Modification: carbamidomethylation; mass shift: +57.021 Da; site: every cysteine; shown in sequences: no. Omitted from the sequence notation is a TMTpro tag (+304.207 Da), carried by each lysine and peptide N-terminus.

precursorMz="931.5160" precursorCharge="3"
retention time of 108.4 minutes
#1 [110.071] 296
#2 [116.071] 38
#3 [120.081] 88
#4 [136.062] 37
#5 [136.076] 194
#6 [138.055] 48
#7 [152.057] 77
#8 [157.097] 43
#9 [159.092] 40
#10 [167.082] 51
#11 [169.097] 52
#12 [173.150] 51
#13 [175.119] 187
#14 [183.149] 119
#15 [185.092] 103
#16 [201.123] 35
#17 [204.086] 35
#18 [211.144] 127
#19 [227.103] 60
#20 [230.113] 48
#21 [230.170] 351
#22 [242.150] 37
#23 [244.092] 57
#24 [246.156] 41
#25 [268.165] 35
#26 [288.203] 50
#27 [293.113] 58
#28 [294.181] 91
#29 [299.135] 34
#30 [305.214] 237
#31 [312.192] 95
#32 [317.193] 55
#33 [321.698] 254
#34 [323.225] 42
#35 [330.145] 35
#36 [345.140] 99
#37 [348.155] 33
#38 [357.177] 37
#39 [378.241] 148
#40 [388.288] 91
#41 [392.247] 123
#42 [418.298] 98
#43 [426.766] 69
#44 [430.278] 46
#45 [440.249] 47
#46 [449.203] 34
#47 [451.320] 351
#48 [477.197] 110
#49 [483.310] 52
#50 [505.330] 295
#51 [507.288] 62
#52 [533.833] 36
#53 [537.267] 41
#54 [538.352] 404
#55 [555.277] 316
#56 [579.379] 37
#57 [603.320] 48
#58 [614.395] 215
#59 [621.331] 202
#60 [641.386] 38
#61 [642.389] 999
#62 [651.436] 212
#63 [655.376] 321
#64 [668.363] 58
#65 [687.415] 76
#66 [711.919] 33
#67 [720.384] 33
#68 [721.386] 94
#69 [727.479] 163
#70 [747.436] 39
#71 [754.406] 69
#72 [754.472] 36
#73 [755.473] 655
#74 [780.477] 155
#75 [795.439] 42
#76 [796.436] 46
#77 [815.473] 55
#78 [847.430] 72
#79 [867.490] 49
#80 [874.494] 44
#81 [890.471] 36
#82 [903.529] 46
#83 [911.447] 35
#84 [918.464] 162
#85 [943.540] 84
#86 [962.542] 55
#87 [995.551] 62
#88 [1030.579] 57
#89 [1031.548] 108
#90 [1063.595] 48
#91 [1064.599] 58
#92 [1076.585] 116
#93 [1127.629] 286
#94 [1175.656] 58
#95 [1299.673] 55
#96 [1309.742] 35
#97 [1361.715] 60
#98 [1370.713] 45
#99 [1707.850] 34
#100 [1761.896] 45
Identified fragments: 110.071 immonium H, 136.076 immonium Y, 157.097 int. PS-CO, 167.082 int. PS-H2O, 183.149 int. IP-CO, 185.092 int. PS, 201.123 int. IS, 211.144 int. IP, 230.113 int. TQ, 242.150 int. IAG, 244.092 int. QD, 293.113 int. YE, 294.181 int. PLT-H2O, 305.214 tag ion, 312.192 int. PLT, 321.698 b3++, 330.145 int. PSY-H2O, 345.140 int. TQD, 348.155 int. PSY, 357.177 int. QDI, 378.241 b4++, 392.247 b1, 426.766 b5++, 440.249 int. PLTQ, 451.320 y1, 477.197 int. PSYE, 483.310 b6++, 505.330 b2, 533.833 b7++, 538.352 y2, 555.277 int. PLTQD, 614.395 a3, 642.389 b3, 651.436 y3, 655.376 b9++, 668.363 int. PLTQDI, 711.919 b10++, 727.479 a4, 747.436 b11++, 755.473 b4, 780.477 y4, 943.540 y5, 1030.579 y6, 1127.629 y7, 1299.673 y9, 1309.742 b9, 1370.713 y10
ID: SLHIPLTQDIAGDPSYEISK
Certainty: secure, 99%
Lower-ranked matches: nothing close
Formula: C113[13C]14H204N26[15N]4O39; Calculated monoisotopic mass: 2791.5253 Da; Explained intensity: 68%; Neutral mass: 2791.526 Da; Residues whose order the peaks leave open: Q8-D9, G12-D13

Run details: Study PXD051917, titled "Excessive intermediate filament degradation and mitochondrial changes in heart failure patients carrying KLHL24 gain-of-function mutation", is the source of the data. The sample was taken from Homo sapiens. Enzymatic digestion was performed using trypsin. Note that the data were acquired on Orbitrap Exploris 480 with HCD fragmentation.